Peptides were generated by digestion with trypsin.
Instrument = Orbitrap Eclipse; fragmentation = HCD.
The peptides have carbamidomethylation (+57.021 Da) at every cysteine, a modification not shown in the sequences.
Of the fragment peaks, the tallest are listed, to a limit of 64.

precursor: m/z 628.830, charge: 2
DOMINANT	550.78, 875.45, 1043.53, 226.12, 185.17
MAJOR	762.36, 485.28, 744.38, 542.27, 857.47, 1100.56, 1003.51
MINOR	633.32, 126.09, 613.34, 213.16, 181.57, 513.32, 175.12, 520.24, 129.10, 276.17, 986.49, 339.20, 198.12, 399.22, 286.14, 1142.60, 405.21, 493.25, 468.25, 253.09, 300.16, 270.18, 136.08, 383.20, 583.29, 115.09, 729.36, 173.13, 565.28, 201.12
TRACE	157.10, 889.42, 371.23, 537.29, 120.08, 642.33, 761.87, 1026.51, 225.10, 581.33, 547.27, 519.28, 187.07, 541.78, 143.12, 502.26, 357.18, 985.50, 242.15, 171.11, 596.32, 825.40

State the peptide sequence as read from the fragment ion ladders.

The 2+ precursor ion, m/z 628.830, has neutral mass 1255.645 Da.

Reading the y ions from the C-terminus, with water plus a proton (19.018) as the start:
y1 175.12: +156.10 = R
y2 276.17: +101.05 = T
y3 405.21: +129.04 = E
y4 520.24: +115.03 = D
y5 633.32: +113.08 = L/I
y6 762.36: +129.04 = E
y7 875.45: +113.09 = L/I
y8 1003.51: +128.06 = Q
y9 1100.56: +97.05 = P
What is left from the last y ion to MH+: 156.09 = perhaps R, or G + V (order unknown)

That gives <156.09>PQLELDETR; these steps do not settle the rest. L stands for leucine or isoleucine, which have the same mass.

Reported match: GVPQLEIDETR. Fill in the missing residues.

GV accounts for the 156.09 gap (calc. 156.090).
Whole peptide: calculated 1255.641 Da, measured 1255.645.

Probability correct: 99%
Assignments:
y1	175.12
y2	276.17
y3	405.21
y4	520.24
y5	633.32
y6	762.36
y7	875.45
y8	1003.51
y8^2+	502.26
y9	1100.56
y9^2+	550.78
b2	157.10
y8-18	985.50
y8-17	986.49
y8-18^2+	493.25
y9-18^2+	541.78
y9-17^2+	542.27
a2	129.10
PQ-28 internal	198.12
PQ internal	226.12
QL internal	242.15
PQL internal	339.20
PQLEI internal	581.33